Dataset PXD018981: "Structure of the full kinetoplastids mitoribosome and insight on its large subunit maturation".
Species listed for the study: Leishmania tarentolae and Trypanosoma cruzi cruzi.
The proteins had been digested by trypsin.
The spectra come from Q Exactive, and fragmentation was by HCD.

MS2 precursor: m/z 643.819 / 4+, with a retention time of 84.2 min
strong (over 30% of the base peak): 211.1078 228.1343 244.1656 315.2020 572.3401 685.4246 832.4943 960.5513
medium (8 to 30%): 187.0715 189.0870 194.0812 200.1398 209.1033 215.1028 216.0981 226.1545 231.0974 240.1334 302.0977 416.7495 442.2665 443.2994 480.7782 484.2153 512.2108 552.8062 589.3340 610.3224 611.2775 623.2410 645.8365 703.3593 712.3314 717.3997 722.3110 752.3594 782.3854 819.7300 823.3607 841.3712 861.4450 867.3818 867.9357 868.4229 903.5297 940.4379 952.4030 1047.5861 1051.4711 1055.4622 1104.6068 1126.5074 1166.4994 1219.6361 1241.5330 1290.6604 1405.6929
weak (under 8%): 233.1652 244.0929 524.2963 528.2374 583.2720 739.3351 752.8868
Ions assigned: internal DA at 187.0715, internal ST at 189.0870, a2 at 200.1398, internal AH at 209.1033, b2-NH3 at 211.1078, internal VD at 215.1028, internal QS at 216.0981, y2-H2O at 226.1545, b2 at 228.1343, internal TE at 231.0974, internal ADG at 244.0929, y2 at 244.1656, internal DAD at 302.0977, y3 at 315.2020, y7 2+ at 416.7495, internal LEKA at 442.2665, y4 at 443.2994, y9 2+ at 480.7782, y10 2+ at 524.2963, y11 2+ at 552.8062, y5 at 572.3401, y12 2+ at 610.3224, y13 2+ at 645.8365, y6 at 685.4246, y14 2+ at 703.3593, b7-NH3 at 722.3110, b7 at 739.3351, y15 2+ at 752.8868, y23 3+ at 782.3854, y7 at 832.4943, y17 2+ at 867.9357, y8 at 903.5297, y9 at 960.5513, y10 at 1047.5861, b10-NH3 at 1051.4711, y11 at 1104.6068, y12 at 1219.6361, y13 at 1290.6604, y14 at 1405.6929
Candidate: VQSTDAHVTEVDADGSGAFLEKAPK (confidence 99%)
Modifications: none | Formula: C110H174N30O41 | Matched intensity: 71% | Backbone bonds with an ion: 17 of 24 | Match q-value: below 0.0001 | Taxon: Leishmania tarentolae | Neutral mass: 2571.247 Da | Order not shown by the fragments: V1-Q2, S3-H7, T9-E10, P24-K25